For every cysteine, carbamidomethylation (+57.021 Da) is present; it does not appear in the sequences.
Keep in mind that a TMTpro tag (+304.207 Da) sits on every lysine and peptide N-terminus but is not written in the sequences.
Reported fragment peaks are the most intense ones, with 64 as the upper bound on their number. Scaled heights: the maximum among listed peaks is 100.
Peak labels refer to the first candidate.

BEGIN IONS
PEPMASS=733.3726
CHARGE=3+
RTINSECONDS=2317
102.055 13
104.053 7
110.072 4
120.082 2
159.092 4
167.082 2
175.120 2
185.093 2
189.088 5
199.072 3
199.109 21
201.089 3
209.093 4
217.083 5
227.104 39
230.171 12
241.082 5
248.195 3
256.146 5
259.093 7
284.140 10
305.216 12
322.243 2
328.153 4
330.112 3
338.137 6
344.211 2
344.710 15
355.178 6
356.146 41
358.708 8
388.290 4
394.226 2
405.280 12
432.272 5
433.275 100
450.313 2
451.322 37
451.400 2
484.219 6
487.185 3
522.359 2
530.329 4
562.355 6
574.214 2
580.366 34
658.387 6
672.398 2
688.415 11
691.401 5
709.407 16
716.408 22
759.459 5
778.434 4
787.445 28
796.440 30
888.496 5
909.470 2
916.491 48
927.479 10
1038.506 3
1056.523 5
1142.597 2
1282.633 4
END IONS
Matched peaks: 451.322 = y1 +K, 580.366 = y2 +E, 709.407 = y3 +E, 796.440 = y4 +S, 927.479 = y5 +M, 1056.523 = y6 +E, 1282.633 = y8 +PE, 433.275 = b1 +Q, 530.329 = b2 +P, 716.408 = b3 +W, 787.445 = b4 +A, 916.491 = b5 +E, 1142.597 = b7 +PE, 562.355 = y2-H2O, 691.401 = y3-H2O, 778.434 = y4-H2O, 909.470 = y5-H2O, 1038.506 = y6-H2O, 405.280 = a1, 688.415 = a3, 888.496 = a5, 189.088 = int. SE-CO, 199.072 = int. SE-H2O, 199.109 = int. EP-CO, 201.089 = int. AE, 209.093 = int. EP-H2O, 217.083 = int. SE, 227.104 = int. EP, 241.082 = int. EE-H2O, 256.146 = int. PW-CO, 259.093 = int. EE, 284.140 = int. PW, 338.137 = int. EPE-H2O, 355.178 = int. PWA, 356.146 = int. EPE, 484.219 = int. PWAE, 487.185 = int. PEEM, 102.055 = imm E, 104.053 = imm M, 159.092 = imm W, 305.216 = whole tag
Proposed peptide: QPWAEPEEMSEEK [99%]
Mods: only the fixed ones; Calculated monoisotopic mass: 2197.0858 Da; Matched intensity: 86%; Backbone bonds with an ion: 11 of 12; From protein: Vesicular glutamate transporter 1 (Slc17a7, Q3TXX4); Location: 495-507; Measured neutral mass: 2197.096 Da

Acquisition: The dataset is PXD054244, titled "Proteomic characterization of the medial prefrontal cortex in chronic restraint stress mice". The sample derives from Mus musculus. Experimental condition: material: medial prefrontal cortex. enzyme=trypsin. Spectra from Orbitrap Fusion Lumos.